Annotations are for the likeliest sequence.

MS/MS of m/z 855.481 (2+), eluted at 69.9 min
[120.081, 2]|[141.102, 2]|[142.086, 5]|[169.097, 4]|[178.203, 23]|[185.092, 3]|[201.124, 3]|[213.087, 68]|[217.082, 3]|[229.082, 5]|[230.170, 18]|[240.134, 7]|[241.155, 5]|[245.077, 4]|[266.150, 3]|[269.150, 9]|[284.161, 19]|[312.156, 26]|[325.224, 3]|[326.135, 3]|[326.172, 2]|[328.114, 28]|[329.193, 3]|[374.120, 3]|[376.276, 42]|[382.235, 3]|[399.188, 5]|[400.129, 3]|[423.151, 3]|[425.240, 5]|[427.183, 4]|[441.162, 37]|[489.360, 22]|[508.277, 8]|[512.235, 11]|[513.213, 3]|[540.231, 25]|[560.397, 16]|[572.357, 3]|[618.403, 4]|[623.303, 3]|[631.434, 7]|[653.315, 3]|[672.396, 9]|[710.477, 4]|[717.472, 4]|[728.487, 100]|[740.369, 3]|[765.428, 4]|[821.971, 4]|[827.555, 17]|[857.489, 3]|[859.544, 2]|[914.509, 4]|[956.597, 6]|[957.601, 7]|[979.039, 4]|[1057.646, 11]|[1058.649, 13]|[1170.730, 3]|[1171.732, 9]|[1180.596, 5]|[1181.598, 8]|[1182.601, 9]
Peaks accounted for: [(376.276, "y1+"), (489.360, "y2+"), (560.397, "y3+"), (631.434, "y4+"), (728.487, "y5+"), (827.555, "y6+"), (956.597, "y7+"), (1057.646, "y8+"), (1170.730, "y9+"), (229.082, "b2+"), (326.135, "b3+"), (441.162, "b4+"), (540.231, "b5+"), (653.315, "b6+"), (423.151, "b4-H2O+"), (512.235, "a5+"), (141.102, "internal PA-CO"), (169.097, "internal PA"), (185.092, "internal DP-CO"), (213.087, "internal DP"), (240.134, "internal PAA"), (312.156, "internal PDV"), (326.172, "internal EVP"), (328.114, "internal DPD"), (425.240, "internal PDVL"), (427.183, "internal DPDV"), (230.170, "whole tag"), (1058.649, "y8+ iso1")]
Leading candidate: [Acetyl]-ADPDVLTEVPAALK[TMT6plex] (confidence 99%)
Chemical formula: C74[13C]4H129N16[15N]O25; Calculated monoisotopic mass: 1708.9450 Da; Bonds covered: 12 of 13; Residues whose order the peaks leave open: A1-D2

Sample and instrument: The sample comes from Mus musculus. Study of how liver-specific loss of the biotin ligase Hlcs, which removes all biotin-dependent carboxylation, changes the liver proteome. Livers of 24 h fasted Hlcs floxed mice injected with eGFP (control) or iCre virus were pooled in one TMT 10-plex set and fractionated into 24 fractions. Proteins were proteolysed with trypsin. Fragmentation by HCD; spectra measured on Orbitrap Fusion Lumos.